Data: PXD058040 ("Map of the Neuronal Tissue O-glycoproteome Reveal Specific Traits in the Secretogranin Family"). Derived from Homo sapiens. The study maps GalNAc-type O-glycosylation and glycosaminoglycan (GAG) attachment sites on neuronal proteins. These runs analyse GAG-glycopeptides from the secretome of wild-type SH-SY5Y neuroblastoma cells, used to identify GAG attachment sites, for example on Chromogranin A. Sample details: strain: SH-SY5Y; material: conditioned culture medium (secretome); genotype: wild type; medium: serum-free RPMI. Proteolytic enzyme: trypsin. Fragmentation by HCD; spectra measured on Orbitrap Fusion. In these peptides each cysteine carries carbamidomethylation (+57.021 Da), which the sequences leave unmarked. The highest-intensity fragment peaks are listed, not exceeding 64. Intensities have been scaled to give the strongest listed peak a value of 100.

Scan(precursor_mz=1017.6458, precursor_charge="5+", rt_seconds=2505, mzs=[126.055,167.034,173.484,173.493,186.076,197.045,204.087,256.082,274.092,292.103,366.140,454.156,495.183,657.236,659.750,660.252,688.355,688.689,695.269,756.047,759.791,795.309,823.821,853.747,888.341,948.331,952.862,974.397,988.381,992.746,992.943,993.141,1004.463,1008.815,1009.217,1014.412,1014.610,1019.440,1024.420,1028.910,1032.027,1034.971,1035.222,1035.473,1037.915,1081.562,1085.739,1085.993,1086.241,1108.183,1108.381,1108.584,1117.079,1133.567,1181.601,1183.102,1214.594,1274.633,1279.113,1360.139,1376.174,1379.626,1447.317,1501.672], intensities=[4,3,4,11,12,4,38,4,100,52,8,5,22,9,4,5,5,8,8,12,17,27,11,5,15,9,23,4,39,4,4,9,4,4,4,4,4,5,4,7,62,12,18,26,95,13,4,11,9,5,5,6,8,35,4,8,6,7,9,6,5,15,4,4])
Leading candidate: unassigned